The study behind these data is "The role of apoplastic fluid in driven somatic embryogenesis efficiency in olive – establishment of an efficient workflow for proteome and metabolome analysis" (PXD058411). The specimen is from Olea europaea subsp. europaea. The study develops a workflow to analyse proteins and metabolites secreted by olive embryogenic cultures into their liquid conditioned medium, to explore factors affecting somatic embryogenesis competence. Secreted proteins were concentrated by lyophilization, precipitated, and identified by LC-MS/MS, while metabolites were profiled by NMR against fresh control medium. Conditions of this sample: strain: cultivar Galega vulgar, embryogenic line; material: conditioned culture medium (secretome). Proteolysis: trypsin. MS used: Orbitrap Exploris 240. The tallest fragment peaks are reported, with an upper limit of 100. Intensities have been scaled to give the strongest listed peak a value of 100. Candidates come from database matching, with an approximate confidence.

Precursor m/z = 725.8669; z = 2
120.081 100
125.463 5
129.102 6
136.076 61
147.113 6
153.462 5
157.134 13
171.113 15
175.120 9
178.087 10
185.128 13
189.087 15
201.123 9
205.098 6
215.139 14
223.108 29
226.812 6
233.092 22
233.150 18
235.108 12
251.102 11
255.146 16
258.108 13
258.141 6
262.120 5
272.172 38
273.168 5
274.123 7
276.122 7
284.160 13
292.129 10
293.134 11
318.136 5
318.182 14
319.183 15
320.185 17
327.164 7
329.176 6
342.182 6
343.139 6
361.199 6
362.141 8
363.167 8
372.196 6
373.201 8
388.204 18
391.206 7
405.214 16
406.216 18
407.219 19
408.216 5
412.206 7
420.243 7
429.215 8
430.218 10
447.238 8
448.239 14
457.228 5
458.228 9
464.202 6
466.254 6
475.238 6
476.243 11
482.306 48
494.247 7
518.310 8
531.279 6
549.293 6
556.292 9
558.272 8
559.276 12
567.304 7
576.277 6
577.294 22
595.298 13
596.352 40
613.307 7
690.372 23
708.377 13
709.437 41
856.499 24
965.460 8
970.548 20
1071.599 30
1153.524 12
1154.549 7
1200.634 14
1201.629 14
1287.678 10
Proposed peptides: {"YSETNFLNPIPR": 0.99}
Mods: none; Formula: C66H99N17O20; Intensity explained: 45%; Backbone bonds with an ion: 10 of 11; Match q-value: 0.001; Measured neutral mass: 1449.719 Da
Ions assigned:
mz,ion
120.081,imm(F)
136.076,imm(Y)
175.120,y1
223.108,a2
233.092,b2-H2O
251.102,b2
255.146,y2-NH3
262.120,NF internal
272.172,y2
362.141,b3-H2O
363.167,TNF internal
420.243,y7-NH3++
482.306,y4
596.352,y5
709.437,y6
856.499,y7
970.548,y8
1071.599,y9
1200.634,y10
1201.629,y10 M+1
1287.678,y11